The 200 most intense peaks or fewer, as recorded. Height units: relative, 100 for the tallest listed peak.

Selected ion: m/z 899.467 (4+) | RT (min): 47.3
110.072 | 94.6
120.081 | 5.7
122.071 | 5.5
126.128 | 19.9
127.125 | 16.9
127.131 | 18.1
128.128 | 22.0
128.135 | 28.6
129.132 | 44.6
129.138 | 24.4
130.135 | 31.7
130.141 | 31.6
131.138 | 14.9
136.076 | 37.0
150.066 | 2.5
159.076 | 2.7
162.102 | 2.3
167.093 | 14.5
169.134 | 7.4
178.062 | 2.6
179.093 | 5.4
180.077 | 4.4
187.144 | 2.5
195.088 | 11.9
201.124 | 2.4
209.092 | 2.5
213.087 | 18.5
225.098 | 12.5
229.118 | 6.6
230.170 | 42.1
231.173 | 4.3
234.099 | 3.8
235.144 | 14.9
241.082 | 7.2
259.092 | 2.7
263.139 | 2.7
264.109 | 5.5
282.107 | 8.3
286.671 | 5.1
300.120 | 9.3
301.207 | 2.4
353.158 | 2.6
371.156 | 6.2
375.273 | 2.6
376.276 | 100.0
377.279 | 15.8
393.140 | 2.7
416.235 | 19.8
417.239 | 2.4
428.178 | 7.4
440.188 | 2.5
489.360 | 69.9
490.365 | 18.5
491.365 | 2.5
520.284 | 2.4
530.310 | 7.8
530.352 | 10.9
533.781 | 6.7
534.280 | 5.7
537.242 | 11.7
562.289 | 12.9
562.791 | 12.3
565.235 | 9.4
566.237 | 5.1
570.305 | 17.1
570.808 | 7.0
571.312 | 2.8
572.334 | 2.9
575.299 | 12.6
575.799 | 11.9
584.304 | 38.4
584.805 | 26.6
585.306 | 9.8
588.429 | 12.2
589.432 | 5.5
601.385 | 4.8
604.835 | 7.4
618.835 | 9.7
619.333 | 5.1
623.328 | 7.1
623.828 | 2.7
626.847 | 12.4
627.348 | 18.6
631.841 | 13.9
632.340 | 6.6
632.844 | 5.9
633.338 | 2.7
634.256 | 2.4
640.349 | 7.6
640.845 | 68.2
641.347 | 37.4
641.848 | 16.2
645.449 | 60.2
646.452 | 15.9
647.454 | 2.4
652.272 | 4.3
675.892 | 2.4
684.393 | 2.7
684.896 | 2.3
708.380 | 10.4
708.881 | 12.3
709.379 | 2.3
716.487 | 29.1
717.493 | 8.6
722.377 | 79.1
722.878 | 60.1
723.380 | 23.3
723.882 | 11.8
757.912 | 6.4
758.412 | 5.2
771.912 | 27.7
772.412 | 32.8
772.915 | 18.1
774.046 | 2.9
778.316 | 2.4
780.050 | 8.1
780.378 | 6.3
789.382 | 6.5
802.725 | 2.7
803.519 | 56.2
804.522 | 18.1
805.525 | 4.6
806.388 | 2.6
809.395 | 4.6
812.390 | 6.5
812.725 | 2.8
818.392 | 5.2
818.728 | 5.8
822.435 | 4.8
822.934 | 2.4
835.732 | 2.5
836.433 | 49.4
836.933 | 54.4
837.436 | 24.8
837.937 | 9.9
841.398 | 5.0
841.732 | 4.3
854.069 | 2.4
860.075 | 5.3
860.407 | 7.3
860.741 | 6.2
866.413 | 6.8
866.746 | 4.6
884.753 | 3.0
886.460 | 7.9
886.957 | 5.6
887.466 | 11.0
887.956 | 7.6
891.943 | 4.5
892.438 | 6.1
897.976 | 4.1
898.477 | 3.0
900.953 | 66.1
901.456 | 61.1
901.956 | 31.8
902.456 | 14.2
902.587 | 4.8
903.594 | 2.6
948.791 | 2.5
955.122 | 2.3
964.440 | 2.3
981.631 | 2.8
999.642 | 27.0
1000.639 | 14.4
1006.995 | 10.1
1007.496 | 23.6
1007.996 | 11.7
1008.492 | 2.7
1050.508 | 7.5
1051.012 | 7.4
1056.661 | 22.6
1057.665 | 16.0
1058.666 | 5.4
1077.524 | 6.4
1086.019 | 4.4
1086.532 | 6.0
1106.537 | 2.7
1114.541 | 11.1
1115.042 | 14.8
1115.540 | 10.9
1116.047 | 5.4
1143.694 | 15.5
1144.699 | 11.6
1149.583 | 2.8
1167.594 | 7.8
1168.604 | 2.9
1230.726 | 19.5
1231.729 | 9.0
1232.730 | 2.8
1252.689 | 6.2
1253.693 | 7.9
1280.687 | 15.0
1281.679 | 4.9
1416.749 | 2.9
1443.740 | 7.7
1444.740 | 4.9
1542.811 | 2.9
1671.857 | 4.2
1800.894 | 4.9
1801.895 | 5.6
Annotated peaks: y1 (376.276) | y2 (489.360) | y3 (588.429) | y4 (645.449) | y5 (716.487) | y6 (803.519) | y7 (902.587) | y8 (999.642) | y9 (1056.661) | y10 (1143.694) | y11 (1230.726) | y12^2+ (684.393) | b1 (301.207) | b2 (416.235) | b3 (572.334) | b3^2+ (286.671) | b7^2+ (533.781) | b8 (1167.594) | b8^2+ (584.304) | b9 (1280.687) | b9^2+ (640.845) | b10 (1443.740) | b10^2+ (722.377) | b11 (1542.811) | b11^2+ (771.912) | b12 (1671.857) | b12^2+ (836.433) | b13 (1800.894) | b15^2+ (1006.995) | b16^2+ (1050.508) | b17^2+ (1086.019) | b18^2+ (1114.541) | y8-18 (981.631) | b6-17 (886.460) | b8-18 (1149.583) | b8-18^2+ (575.299) | b9-18^2+ (631.841) | b13-18^2+ (891.943) | b13-17^2+ (892.438) | b17-17^2+ (1077.524) | a9 (1252.689) | SA internal (159.076) | GH-28 internal (167.093) | GH internal (195.088) | VE-28 internal (201.124) | PD internal (213.087) | HS internal (225.098) | VE internal (229.118) | YV-28 internal (235.144) | EE-18 internal (241.082) | EE internal (259.092) | YV internal (263.139) | PDS-18 internal (282.107) | PDS internal (300.120) | SAGH internal (353.158) | PDSA internal (371.156) | PDSAG internal (428.178) | PDSAGH internal (565.235) | immonium H (110.072) | immonium F (120.081) | immonium Y (136.076) | tag ion (230.170) | reporter (126.128) | reporter (127.125) | reporter (127.131) | reporter (128.128) | reporter (128.135) | reporter (129.132) | reporter (129.138) | reporter (130.135) | reporter (130.141) | reporter (131.138) | tag ion iso1 (231.173) | y1 iso1 (377.279) | b2 iso1 (417.239) | y2 iso1 (490.365) | y2 iso2 (491.365) | b7^2+ iso1 (534.280) | PDSAGH internal iso1 (566.237) | b8-18^2+ iso1 (575.799) | b8^2+ iso1 (584.805) | b8^2+ iso2 (585.306) | y3 iso1 (589.432) | b9-18^2+ iso1 (632.340) | b9-18^2+ iso2 (632.844) | b9^2+ iso1 (641.347) | b9^2+ iso2 (641.848) | y4 iso1 (646.452) | y4 iso2 (647.454) | y12^2+ iso1 (684.896) | y5 iso1 (717.493) | b10^2+ iso1 (722.878) | b10^2+ iso2 (723.380) | b10^2+ iso3 (723.882) | b11^2+ iso1 (772.412) | b11^2+ iso2 (772.915) | y6 iso1 (804.522) | y6 iso2 (805.525) | b12^2+ iso1 (836.933) | b12^2+ iso2 (837.436) | b12^2+ iso3 (837.937) | y7 iso1 (903.594) | y8 iso1 (1000.639) | b15^2+ iso1 (1007.496) | b15^2+ iso2 (1007.996) | b15^2+ iso3 (1008.492) | b16^2+ iso1 (1051.012) | y9 iso1 (1057.665) | y9 iso2 (1058.666) | b18^2+ iso1 (1115.042) | b18^2+ iso2 (1115.540) | b18^2+ iso3 (1116.047) | y10 iso1 (1144.699) | b8 iso1 (1168.604) | y11 iso1 (1231.729) | y11 iso2 (1232.730) | a9 iso1 (1253.693) | b9 iso1 (1281.679) | b10 iso1 (1444.740) | b13 iso1 (1801.895)
Peptide matches:
* [TMT6plex]-ADRPSFYTIYVEEPDSAGHSSGPVSAGVIK[TMT6plex] - 99%
PTMs: a TMT 6/10/11-plex tag on the N-terminus and a TMT 6/10/11-plex tag on K30
Chemical formula: C155[13C]8H250N38[15N]2O51
Bonds covered: 25 of 29
Protein's organism: Mus musculus
Observed mass: 3593.839 Da
Stretches of unproven order: P4-Y7, P14-D15

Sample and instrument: The sample analysed here came from Mus musculus. Conditions of this sample: strain: C57BL/6 background; material: tibialis anterior muscle; health: mixed: healthy and Duchenne muscular dystrophy models; multiplexed genotypes: wild type, mdx, mdx52 (3 mice each); fraction: IEF fraction 69. Protease: trypsin. Fragmentation was carried out by HCD, with Q Exactive as the instrument.